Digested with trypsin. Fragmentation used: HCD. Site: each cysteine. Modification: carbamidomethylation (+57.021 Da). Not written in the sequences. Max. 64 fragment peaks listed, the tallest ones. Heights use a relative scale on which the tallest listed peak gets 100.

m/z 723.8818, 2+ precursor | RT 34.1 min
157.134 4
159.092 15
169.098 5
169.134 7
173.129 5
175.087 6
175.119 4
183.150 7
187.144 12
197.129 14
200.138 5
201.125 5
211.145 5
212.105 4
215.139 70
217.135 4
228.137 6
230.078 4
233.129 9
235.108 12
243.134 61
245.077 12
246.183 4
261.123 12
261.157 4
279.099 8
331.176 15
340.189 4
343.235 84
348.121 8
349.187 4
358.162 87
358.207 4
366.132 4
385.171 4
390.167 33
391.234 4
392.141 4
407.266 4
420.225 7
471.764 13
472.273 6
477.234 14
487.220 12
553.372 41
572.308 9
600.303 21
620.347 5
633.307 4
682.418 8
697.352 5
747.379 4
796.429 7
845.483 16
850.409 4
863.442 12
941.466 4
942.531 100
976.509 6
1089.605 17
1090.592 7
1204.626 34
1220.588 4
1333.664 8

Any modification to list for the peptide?
Negative.

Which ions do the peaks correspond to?
246.183 is y2; 343.235 is y3; 553.372 is y5; 682.418 is y6; 845.483 is y7; 942.531 is y8; 471.764 is y8++; 1089.605 is y9; 1204.626 is y10; 1333.664 is y11; 243.134 is b2; 358.162 is b3; 487.220 is b4-H2O; 215.139 is a2; 169.134 is internal PV-CO; 183.150 is internal PI-CO; 197.129 is internal PV; 211.145 is internal PI; 233.129 is internal PY-CO; 245.077 is internal ED; 261.123 is internal PY; 340.189 is internal EPI; 390.167 is internal PYE; 407.266 is internal PIPV; 600.303 is internal PYEPI; 697.352 is internal PYEPIP

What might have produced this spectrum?
LEDFPYEPIPVK, 99%

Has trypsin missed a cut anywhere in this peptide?
Zero.